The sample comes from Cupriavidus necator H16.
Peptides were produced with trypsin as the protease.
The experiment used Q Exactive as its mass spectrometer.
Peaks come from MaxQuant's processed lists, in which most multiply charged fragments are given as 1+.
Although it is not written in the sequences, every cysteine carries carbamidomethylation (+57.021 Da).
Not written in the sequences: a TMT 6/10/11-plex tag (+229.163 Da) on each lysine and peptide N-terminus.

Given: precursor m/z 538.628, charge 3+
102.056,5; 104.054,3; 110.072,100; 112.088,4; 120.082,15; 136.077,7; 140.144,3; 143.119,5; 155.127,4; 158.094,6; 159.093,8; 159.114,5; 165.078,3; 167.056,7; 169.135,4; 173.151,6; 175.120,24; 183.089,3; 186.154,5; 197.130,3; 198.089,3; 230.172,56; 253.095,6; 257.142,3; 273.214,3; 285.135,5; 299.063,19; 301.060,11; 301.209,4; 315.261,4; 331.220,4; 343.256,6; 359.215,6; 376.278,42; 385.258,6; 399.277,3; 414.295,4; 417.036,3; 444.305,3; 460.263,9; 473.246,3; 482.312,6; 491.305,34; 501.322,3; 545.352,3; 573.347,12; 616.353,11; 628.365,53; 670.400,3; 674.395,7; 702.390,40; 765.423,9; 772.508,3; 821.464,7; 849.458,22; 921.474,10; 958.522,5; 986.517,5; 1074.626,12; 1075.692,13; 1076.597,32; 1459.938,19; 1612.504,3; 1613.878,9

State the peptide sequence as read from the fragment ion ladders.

Precursor neutral mass is 1612.862 Da (m/z 538.628, charge state 3+).

y series, reading in from the C-terminus, initial value water plus a proton (19.018):
y1 376.278: +357.260 = K(+229.16)
y2 491.305: +115.027 = D
y3 628.365: +137.060 = H
y4 765.423: +137.058 = H
Remainder from the last y ion to MH+: 848.45 = a gap that this step does not resolve

Start at 1.007 (a proton) and follow the b series from the N-terminus:
b1 359.215: +358.208 = E with the terminal +229.16
b2 460.263: +101.048 = T
b3 573.347: +113.084 = L/I
b4 702.390: +129.043 = E
b5 849.458: +147.068 = F
b6 986.517: +137.059 = H
Taking water and the last b ion from MH+ leaves 609.34 = a gap that this step does not resolve

Answer: the peptide is ETLEFHHDK, with calculated mass 1612.862 Da. Telling L from I takes more than these masses.

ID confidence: 99%
Assignments:
102.056 imm(E)
110.072 imm(H)
120.082 imm(F)
230.172 tag ion
253.095 internal-HD
257.142 internal-FH-CO
285.135 internal-FH
331.220 a1
359.215 b1
376.278 y1
460.263 b2
491.305 y2
545.352 a3
573.347 b3
628.365 y3
674.395 a4
702.390 b4
765.423 y4
821.464 a5
849.458 b5
958.522 a6
986.517 b6
1613.878 precursor